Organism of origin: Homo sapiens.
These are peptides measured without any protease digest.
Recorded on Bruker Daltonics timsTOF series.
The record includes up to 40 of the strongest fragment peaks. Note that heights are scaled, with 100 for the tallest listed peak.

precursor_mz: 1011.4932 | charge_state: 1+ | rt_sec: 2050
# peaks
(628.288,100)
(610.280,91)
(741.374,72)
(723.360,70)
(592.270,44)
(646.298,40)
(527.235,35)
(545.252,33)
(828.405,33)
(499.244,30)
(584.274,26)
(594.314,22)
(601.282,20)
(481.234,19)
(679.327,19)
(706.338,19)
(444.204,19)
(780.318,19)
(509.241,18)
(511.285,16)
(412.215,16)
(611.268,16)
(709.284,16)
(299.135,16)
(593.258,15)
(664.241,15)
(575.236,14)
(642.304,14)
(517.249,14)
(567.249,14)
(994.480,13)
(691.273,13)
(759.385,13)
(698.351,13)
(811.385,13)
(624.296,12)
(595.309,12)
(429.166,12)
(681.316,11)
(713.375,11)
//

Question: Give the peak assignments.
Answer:
| m/z | ion |
|---|---|
| 444.204 | b4 |
| 545.252 | b5 +T |
| 646.298 | b6 +T |
| 759.385 | b7 +I |
| 527.235 | b5-H2O |
| 628.288 | b6-H2O |
| 741.374 | b7-H2O |
| 828.405 | b8-H2O |
| 994.480 | parent-NH3 |

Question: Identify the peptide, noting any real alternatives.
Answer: ETVNTTISF
Est. probability: 0.99